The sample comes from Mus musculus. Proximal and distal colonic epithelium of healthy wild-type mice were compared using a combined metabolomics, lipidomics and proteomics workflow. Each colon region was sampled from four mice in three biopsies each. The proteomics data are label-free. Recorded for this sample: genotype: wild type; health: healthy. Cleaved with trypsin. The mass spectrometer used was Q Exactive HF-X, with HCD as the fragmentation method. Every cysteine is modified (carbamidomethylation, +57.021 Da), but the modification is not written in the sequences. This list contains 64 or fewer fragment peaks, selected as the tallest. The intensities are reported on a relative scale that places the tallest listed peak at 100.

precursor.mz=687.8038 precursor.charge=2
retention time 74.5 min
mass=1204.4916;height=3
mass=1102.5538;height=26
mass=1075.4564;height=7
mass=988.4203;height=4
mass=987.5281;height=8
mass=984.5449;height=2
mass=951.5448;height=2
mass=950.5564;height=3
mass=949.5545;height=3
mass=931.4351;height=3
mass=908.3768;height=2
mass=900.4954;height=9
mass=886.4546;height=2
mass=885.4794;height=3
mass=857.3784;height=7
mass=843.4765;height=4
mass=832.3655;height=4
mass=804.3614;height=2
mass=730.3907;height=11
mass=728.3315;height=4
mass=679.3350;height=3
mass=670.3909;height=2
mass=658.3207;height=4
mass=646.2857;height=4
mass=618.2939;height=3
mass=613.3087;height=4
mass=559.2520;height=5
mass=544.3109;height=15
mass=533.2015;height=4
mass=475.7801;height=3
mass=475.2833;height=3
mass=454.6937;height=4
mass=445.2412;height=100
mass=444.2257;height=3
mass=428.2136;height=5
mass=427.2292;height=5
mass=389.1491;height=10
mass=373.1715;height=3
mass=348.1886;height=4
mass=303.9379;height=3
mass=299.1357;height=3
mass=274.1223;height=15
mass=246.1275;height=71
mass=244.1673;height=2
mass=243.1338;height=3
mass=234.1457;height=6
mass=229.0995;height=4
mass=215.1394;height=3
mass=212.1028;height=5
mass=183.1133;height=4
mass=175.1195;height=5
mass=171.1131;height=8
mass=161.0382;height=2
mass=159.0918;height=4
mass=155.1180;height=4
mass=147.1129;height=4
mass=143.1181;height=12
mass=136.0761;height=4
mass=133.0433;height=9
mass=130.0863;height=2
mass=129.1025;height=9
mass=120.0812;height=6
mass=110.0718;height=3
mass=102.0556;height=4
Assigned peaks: {"y1 +R": 175.12, "y4 +YQF": 613.31, "y5 +D": 728.33, "y6 +E": 857.38, "y7 +M": 988.42, "y8 +S": 1075.46, "y9 +E": 1204.49, "b2 +GL": 171.11, "a2": 143.12, "E immonium": 102.06, "F immonium": 120.08, "Y immonium": 136.08}
Assignment: GLESMEDYQFR (prob. 0.90)
Modified residues: none
Molecular formula: C59H87N15O21S
Precursor mass error: +0.6 ppm
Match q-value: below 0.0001
Neutral mass: 1373.593 Da